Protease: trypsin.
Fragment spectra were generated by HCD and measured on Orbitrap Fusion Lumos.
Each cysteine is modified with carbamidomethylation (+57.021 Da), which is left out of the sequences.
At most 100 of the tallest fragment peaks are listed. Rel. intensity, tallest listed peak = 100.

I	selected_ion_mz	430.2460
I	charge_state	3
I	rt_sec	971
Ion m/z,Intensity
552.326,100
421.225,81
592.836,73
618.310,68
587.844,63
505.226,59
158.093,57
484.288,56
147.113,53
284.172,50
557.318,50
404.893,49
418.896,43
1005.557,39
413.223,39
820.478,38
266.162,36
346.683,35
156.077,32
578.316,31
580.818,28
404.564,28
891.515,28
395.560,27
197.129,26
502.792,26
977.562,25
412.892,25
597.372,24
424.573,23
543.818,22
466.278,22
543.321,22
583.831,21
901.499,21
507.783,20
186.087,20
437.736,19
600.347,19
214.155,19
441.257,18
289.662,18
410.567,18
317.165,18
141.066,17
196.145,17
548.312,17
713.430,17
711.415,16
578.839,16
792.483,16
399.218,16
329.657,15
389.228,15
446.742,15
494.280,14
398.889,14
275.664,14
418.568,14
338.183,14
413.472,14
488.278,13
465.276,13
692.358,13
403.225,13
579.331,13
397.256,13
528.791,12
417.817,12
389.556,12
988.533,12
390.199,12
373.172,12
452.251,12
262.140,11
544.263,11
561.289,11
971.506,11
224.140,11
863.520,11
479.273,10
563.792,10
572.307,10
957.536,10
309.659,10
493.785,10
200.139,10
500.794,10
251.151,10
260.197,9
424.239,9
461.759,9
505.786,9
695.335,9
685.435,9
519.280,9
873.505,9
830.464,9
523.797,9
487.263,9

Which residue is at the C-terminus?
K, lysine.

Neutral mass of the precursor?
In daltons, 1287.716, from (m/z − 1.00728) × 3.

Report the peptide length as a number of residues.
11 residues in total.

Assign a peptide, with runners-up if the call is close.
  NAVRHNLSLHK, probability 99%

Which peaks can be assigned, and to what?
147.113 y1, 158.093 a2, 186.087 b2, 266.162 y2-H2O, 284.172 y2, 289.662 b5 2+, 338.183 internal-SLH, 346.683 b6 2+, 397.256 y3, 403.225 b7 2+, 424.239 precursor-H2O 3+, 424.573 precursor-NH3 3+, 437.736 b8-H2O 2+, 441.257 b4, 446.742 b8 2+, 466.278 y4-H2O, 484.288 y4, 493.785 y8-H2O 2+, 494.280 b9-H2O 2+, 502.792 y8 2+, 543.321 y9-H2O 2+, 543.818 y9-NH3 2+, 552.326 y9 2+, 561.289 b5-NH3, 578.316 b5, 578.839 y10-H2O 2+, 579.331 y10-NH3 2+, 587.844 y10 2+, 597.372 y5, 692.358 b6, 711.415 y6, 830.464 y7-H2O, 977.562 a9, 988.533 b9-NH3, 1005.557 b9

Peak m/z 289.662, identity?
m/z 289.662 is b5 2+: the first 5 residues (NAVRH), charge 2+.

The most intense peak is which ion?
m/z 552.326 is labelled y9 2+, which refers to the last 9 residues (VRHNLSLHK), charge 2+.